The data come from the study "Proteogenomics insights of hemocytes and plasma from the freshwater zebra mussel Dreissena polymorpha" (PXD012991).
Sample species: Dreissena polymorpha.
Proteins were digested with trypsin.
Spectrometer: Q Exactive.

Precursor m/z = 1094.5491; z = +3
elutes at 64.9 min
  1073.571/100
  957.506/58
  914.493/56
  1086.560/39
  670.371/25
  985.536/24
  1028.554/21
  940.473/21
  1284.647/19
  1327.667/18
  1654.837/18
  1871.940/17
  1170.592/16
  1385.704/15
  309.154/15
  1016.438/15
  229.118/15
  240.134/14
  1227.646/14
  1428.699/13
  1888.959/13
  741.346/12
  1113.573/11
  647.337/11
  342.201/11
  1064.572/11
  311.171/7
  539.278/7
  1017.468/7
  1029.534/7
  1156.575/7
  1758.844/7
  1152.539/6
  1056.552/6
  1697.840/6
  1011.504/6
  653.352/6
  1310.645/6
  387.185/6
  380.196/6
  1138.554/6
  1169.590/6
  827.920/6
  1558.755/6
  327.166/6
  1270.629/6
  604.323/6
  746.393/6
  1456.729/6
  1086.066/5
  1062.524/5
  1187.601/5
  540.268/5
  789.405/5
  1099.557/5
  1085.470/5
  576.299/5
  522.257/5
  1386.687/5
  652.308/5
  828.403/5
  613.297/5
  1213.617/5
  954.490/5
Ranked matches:
  DLITNIGSSAGSAPAASAPTATGGGGAAPAAAAK[Carbamyl]EEK | 0.85
Modifications: carbamylation on K34; Calculated monoisotopic mass: 3280.6171 Da; Mass error: +2.5 ppm; Bonds covered: 18 of 36; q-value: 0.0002; Source protein: Large ribosomal subunit protein P1 (DPMN_183119, A0A9D4DGM2); Species: Dreissena polymorpha; Observed mass: 3280.625 Da
Matched peaks: 576.299 = y4; 647.337 = y5; 789.405 = y7; 957.506 = y9; 1028.554 = y10; 1099.557 = y11; 1156.575 = y12; 1213.617 = y13; 1270.629 = y14; 1327.667 = y15; 1428.699 = y16; 1697.840 = y19; 229.118 = b2; 342.201 = b3; 670.371 = b6; 1029.534 = b11; 1187.601 = b13; 1284.647 = b14; 387.185 = y3-18; 940.473 = y9-17; 1310.645 = y15-17; 539.278 = b5-18; 540.268 = b5-17; 653.352 = b6-17; 954.490 = b10-18; 1011.504 = b11-18; 1169.590 = b13-18; 240.134 = internal-APA; 311.171 = internal-APAA; 327.166 = internal-SAPA